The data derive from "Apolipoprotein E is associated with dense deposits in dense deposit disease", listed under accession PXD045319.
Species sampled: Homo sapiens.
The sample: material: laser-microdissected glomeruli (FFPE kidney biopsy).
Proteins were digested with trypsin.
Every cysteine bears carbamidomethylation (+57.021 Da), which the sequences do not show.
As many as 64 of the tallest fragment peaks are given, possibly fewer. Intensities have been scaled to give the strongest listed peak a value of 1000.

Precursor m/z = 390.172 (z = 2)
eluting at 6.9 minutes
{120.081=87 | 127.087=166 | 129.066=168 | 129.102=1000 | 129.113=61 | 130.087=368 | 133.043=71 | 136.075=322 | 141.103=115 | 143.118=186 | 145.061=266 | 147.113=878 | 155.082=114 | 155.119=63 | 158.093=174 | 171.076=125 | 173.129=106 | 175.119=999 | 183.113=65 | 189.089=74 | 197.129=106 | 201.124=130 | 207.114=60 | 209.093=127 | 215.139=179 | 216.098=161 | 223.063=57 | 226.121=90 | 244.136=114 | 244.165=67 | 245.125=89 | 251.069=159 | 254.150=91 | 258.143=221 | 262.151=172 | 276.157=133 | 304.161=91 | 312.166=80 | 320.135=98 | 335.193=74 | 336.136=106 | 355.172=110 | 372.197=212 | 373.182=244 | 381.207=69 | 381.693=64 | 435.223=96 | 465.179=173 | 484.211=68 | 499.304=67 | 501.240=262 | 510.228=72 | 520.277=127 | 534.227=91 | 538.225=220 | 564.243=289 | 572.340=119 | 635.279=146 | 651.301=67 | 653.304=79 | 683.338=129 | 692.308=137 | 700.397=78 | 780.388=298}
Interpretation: unassigned